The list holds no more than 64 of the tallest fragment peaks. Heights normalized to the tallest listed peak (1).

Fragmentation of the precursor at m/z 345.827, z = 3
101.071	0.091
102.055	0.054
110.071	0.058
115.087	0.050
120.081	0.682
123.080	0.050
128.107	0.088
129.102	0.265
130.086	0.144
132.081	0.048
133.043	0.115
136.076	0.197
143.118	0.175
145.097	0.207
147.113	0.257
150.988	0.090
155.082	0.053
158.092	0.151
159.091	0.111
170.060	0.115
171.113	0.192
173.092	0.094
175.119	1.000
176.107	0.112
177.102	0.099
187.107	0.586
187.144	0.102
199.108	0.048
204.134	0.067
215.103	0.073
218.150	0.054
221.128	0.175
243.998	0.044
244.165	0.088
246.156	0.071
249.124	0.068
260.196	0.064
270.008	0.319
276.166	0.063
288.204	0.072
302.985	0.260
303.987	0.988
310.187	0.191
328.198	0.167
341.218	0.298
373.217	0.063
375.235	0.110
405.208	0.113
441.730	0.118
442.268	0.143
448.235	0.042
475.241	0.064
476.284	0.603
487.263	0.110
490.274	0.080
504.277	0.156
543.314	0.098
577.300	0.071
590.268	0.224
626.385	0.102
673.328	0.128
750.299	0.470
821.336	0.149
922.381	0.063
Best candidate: LTAC(+57.02)DYHR
ID confidence: very high
Chemical formula: C43H66N14O14S | Intensity explained: 23% | Precursor neutral mass: 1034.459 Da | Stretches of unproven order: Y6-H7
Peak assignments: 110.071 immonium H, 133.043 immonium C(cam), 136.076 immonium Y, 158.092 y1-NH3, 175.119 y1, 187.144 a2, 475.241 y3, 590.268 y4, 750.299 y5, 821.336 y6, 922.381 y7

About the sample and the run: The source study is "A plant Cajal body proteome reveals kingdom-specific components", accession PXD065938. Organism of origin: Nicotiana benthamiana. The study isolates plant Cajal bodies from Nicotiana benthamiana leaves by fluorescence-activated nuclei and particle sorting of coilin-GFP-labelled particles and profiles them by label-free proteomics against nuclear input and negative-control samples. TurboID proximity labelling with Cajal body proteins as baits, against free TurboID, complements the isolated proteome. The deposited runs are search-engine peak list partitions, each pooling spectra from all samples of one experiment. The sample: material: leaf nuclear fractions and isolated Cajal bodies; extract: fluorescence-activated sorted nuclei and particles, crosslink reversed; method: label-free, Orbitrap Exploris 480, top20 HCD; pooled peak list. Proteins were proteolysed with trypsin. Charge deconvolution was applied to those fragments whose charge was readable.